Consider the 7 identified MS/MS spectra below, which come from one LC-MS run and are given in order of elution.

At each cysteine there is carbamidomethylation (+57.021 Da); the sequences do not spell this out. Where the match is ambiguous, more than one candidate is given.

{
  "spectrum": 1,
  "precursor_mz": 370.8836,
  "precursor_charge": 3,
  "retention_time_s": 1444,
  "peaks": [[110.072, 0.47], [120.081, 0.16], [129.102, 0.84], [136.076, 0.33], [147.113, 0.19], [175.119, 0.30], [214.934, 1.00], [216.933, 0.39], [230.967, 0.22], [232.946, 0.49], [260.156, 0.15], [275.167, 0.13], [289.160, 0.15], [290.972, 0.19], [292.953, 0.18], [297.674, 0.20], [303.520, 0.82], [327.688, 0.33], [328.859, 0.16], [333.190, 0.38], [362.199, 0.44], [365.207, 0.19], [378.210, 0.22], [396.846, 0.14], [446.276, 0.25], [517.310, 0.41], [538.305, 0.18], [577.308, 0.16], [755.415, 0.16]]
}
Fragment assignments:
- 175.119: y1+ +R
- 333.190: y3+ +GT
- 446.276: y4+ +L
- 517.310: y5+ +A
- 327.688: y6++ +H
- 755.415: y7+ +T
- 378.210: y7++
- 297.674: b5++
- 577.308: b5-NH3+
- 289.160: b5-NH3++
- 365.207: precursor-NH3+++
- 110.072: imm(H)
Potential peptides:
1) KNLTHALGTR - 99%

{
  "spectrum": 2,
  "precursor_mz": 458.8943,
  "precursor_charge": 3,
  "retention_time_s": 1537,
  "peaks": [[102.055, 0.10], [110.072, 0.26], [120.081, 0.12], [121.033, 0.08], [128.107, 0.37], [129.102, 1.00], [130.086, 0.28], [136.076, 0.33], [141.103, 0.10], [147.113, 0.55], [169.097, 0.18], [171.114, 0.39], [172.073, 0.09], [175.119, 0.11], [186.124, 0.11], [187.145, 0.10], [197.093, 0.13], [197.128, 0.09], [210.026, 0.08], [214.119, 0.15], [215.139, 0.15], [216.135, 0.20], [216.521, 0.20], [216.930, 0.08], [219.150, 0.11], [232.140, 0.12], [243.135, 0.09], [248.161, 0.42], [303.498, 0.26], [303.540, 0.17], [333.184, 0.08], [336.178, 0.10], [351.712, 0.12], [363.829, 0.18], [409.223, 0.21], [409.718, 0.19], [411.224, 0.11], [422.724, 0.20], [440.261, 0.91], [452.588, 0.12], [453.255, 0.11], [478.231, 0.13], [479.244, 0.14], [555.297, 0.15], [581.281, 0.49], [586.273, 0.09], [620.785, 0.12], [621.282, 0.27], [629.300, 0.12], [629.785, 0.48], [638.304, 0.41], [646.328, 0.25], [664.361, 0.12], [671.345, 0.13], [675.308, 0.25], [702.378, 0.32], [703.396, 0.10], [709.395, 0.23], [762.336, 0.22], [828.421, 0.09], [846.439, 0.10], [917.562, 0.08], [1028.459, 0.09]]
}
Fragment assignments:
- 147.113: y1+ +K
- 248.161: y2+ +T
- 411.224: y3+ +Y
- 709.395: y6+ +GQL
- 846.439: y7+ +H
- 581.281: y10++ +GEE
- 638.304: y11++ +N
- 214.119: b2+ +VN
- 129.102: y1-H2O+
- 130.086: y1-NH3+
- 479.244: y8-H2O++
- 629.300: y11-H2O++
- 629.785: y11-NH3++
- 197.093: b2-NH3+
- 186.124: a2+
- 102.055: imm(E)
- 110.072: imm(H)
- 136.076: imm(Y)
Potential peptides:
1) VNGEEHGQLYTK - 99%

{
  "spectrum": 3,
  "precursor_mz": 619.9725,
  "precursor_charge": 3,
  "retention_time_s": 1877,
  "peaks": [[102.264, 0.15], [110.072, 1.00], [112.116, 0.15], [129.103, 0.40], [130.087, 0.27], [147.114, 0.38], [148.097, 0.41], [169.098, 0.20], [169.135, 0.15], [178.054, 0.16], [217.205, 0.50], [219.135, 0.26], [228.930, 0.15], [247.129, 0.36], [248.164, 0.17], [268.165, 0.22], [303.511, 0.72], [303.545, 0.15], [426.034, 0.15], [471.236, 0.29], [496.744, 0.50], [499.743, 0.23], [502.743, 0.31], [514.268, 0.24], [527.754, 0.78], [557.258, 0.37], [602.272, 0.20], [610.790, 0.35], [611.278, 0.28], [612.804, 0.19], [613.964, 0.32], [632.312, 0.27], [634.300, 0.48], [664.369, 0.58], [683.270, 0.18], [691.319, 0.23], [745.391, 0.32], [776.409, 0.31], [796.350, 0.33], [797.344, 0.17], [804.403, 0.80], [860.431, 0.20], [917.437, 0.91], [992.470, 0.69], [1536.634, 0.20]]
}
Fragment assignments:
- 632.312: y5+
- 745.391: y6+ +L
- 860.431: y7+ +D
- 917.437: y8+ +G
- 527.754: y9++ +H
- 612.804: y11++ +GL
- 634.300: b6+
- 691.319: b7+ +G
- 804.403: b8+ +L
- 471.236: b9++ +H
- 499.743: b10++ +G
- 557.258: b11++ +D
- 776.409: a8+
- 613.964: precursor-H2O+++
- 110.072: imm(H)
Potential peptides:
1) RGYAADGLHGDLSQNQR - 90%

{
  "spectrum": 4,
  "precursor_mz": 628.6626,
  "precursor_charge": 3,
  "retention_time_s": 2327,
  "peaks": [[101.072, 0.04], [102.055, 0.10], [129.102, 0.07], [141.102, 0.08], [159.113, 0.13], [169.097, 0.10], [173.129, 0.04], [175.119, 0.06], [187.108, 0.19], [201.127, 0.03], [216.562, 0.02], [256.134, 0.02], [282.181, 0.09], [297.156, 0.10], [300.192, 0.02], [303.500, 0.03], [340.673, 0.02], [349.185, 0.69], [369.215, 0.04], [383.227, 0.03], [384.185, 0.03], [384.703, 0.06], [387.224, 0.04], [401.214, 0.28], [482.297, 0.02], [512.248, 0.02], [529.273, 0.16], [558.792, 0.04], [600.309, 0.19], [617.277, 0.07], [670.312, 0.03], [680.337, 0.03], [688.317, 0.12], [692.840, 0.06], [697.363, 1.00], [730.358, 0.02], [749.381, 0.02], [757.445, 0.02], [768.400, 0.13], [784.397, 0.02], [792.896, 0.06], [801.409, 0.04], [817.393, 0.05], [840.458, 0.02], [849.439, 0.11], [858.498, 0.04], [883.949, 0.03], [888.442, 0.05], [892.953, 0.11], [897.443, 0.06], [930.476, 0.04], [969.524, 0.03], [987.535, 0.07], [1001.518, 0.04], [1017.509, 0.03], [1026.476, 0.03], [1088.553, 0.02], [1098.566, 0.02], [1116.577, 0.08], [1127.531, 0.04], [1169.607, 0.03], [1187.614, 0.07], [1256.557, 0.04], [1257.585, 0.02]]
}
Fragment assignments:
- 175.119: y1+ +R
- 401.214: y3+ +PE
- 529.273: y4+ +Q
- 600.309: y5+ +A
- 697.363: y6+ +P
- 349.185: y6++
- 768.400: y7+ +A
- 384.703: y7++
- 897.443: y8+ +E
- 1026.476: y9+ +E
- 1127.531: y10+ +T
- 692.840: y12++ +KE
- 749.381: y13++ +I
- 792.896: y14++ +S
- 849.439: y15++ +L
- 892.953: y16++ +S
- 187.108: b2+ +VS
- 300.192: b3+ +L
- 387.224: b4+ +S
- 757.445: b7+ +IKE
- 858.498: b8+ +T
- 987.535: b9+ +E
- 1116.577: b10+ +E
- 558.792: b10++
- 1187.614: b11+ +A
- 384.185: y3-NH3+
- 512.248: y4-NH3+
- 256.134: y4-H2O++
- 680.337: y6-NH3+
- 340.673: y6-NH3++
- 883.949: y16-H2O++
- 169.097: b2-H2O+
- 282.181: b3-H2O+
- 369.215: b4-H2O+
- 482.297: b5-H2O+
- 969.524: b9-H2O+
- 1098.566: b10-H2O+
- 1169.607: b11-H2O+
- 159.113: a2+
- 297.156: PAQ internal
- 101.072: imm(Q)
- 102.055: imm(E)
Potential peptides:
1) VSLSIKETEEAPAQPER - 99%

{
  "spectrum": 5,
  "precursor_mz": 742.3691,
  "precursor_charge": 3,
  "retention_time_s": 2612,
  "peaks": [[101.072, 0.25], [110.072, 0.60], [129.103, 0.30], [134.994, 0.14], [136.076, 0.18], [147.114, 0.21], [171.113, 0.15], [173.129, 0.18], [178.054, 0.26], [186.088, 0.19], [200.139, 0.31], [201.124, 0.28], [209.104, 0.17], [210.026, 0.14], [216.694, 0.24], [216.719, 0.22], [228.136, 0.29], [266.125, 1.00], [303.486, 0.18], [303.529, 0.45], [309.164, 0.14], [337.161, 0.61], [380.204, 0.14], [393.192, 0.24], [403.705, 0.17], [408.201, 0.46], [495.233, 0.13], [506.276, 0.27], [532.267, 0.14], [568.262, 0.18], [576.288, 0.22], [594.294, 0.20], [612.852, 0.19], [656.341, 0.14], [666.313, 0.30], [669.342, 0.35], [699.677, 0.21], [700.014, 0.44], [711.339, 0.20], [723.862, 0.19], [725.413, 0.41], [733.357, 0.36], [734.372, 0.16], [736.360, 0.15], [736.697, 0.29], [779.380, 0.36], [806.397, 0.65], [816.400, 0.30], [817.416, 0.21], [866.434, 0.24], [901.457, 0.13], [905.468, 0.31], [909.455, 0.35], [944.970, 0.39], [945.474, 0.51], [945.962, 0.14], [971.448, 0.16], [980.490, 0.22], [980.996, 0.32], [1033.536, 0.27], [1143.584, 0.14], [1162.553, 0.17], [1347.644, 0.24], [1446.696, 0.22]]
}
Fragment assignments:
- 393.192: y3+ +MSR
- 506.276: y4+ +L
- 669.342: y5+ +Y
- 806.397: y6+ +H
- 403.705: y6++
- 905.468: y7+ +V
- 1033.536: y8+ +Q
- 1162.553: y9+ +E
- 1347.644: y11+ +NA
- 1446.696: y12+ +V
- 723.862: y12++
- 816.400: y14++ +GQ
- 909.455: y16++ +SV
- 944.970: y17++ +A
- 980.490: y18++ +A
- 699.677: y19+++ +H
- 266.125: b3+ +AGH
- 337.161: b4+ +A
- 408.201: b5+ +A
- 495.233: b6+ +S
- 594.294: b7+ +V
- 779.380: b9+ +GQ
- 532.267: b12++ +VNA
- 576.288: b7-H2O+
- 101.072: a2+
- 309.164: a4+
- 380.204: a5+
- 736.360: precursor-H2O+++
- 736.697: precursor-NH3+++
- 186.088: GQ internal
- 200.139: QV-CO internal
- 209.104: HA internal
- 228.136: QV internal
- 110.072: imm(H)
- 136.076: imm(Y)
- 700.014: y19+++ isotope
- 945.474: y17++ isotope
- 980.996: y18++ isotope
Potential peptides:
1) AGHAASVGQVNAEQVHYLMSR - 99%

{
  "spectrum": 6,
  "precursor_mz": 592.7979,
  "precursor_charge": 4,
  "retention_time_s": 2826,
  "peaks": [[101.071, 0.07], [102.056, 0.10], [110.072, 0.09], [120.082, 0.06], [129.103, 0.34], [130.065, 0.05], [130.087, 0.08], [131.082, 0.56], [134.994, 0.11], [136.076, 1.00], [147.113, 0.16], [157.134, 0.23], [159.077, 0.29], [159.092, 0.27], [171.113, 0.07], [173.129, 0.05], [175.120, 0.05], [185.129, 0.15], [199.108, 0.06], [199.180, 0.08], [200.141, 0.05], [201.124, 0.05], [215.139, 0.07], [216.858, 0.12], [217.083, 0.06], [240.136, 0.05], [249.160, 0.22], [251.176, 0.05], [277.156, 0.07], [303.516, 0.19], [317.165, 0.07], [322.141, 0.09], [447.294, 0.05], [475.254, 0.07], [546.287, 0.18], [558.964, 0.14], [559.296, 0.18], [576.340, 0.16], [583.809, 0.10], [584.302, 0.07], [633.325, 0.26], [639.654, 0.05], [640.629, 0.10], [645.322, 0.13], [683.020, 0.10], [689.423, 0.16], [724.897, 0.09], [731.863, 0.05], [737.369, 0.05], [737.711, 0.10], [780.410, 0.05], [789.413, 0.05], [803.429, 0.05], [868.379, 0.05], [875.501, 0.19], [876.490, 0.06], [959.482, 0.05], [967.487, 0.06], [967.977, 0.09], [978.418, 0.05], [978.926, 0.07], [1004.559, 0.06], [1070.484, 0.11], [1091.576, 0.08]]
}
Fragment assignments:
- 147.113: y1+ +K
- 447.294: y4+ +TAK
- 576.340: y5+ +E
- 689.423: y6+ +I
- 875.501: y7+ +W
- 1004.559: y8+ +E
- 1091.576: y9+ +S
- 546.287: y9++
- 731.863: y13++
- 967.487: y17++
- 645.322: y17+++
- 683.020: y18+++ +L
- 737.369: y19+++ +Y
- 159.077: b2+ +SA
- 322.141: b3+ +Y
- 129.103: y1-H2O+
- 130.087: y1-NH3+
- 131.082: a2+
- 200.141: AK internal
- 217.083: SE internal
- 249.160: YL-CO internal
- 277.156: YL internal
- 102.056: imm(E)
- 136.076: imm(Y)
- 159.092: imm(W)
Potential peptides:
1) SAYLDEKVNEGASEWIETAKK - 99%

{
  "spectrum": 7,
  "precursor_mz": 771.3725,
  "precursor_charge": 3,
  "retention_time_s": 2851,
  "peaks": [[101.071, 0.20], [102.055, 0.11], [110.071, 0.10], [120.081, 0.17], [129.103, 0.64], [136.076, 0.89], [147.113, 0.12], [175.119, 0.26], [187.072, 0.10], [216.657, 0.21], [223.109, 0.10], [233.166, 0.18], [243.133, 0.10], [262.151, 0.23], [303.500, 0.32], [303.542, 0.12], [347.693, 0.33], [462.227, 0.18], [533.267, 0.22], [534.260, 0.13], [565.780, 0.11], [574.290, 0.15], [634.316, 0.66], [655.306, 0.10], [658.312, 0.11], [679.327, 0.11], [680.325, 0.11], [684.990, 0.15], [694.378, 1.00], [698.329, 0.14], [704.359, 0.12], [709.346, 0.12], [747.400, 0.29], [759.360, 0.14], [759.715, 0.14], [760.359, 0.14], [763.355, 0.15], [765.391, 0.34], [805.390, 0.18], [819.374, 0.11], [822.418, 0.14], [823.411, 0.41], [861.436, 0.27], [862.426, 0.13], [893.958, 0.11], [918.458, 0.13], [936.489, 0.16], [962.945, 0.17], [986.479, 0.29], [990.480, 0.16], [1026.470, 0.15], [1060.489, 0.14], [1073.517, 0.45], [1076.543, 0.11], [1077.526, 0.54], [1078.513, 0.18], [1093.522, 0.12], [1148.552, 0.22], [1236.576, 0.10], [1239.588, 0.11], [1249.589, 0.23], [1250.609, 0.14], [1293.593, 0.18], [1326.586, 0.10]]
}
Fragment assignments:
- 175.119: y1+ +R
- 694.378: y5+
- 347.693: y5++
- 823.411: y6+ +E
- 986.479: y7+ +Y
- 1073.517: y8+ +S
- 1236.576: y9+ +Y
- 1293.593: y10+ +G
- 1026.470: y17++
- 704.359: b6+
- 819.374: b7+ +D
- 918.458: b8+ +V
- 1076.543: b10+ +TG
- 1239.588: b11+ +Y
- 655.306: b12-NH3++
- 1060.489: b18-H2O++
- 233.166: a2+
- 102.055: imm(E)
- 110.071: imm(H)
- 120.081: imm(F)
- 136.076: imm(Y)
Potential peptides:
1) FLKGEEDVTGYSYEPWHVR - 99%

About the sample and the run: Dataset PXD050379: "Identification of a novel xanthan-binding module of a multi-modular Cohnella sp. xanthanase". This one is from Cohnella sp. Sample conditions: strain: 56 VKM B-36720; genome: JAZDQE000000000; material: culture supernatant (secretome); extract: in-gel tryptic digest. The peptides result from digestion with trypsin. Data were collected with HCD fragmentation on Q Exactive HF.